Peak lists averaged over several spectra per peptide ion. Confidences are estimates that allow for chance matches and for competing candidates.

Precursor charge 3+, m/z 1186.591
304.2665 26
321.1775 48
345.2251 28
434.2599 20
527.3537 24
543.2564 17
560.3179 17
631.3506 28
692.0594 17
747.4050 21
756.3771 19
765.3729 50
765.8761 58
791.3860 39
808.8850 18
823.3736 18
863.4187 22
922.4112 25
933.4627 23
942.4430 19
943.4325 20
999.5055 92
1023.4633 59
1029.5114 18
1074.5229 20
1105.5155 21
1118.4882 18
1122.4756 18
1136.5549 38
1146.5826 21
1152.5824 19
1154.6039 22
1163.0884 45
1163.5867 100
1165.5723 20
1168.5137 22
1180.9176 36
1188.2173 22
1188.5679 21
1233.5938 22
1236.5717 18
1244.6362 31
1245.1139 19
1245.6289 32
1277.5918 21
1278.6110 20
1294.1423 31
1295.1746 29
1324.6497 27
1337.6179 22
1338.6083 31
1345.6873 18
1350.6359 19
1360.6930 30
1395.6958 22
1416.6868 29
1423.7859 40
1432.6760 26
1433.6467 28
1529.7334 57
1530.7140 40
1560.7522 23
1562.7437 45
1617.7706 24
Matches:
* SAQINNIRPEFDREIVDIVDYVMNYEISSK - 60%
Assignments:
* 321.1775 = y3
* 434.2599 = y4
* 823.3736 = y7-NH3
* 933.4627 = b16-NH3++
* 999.5055 = b17++
* 1154.6039 = b20-NH3++
* 1163.0884 = b20++
* 1163.5867 = b20++ 13C
* 1180.9176 = p-NH3+++
* 1233.5938 = y10
* 1244.6362 = b21++
* 1294.1423 = b22++
* 1350.6359 = b23-H2O++
* 1416.6868 = b24++
* 1560.7522 = y13
* 1562.7437 = b26++

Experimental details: The specimen is from Escherichia coli. Fragmentation method: HCD.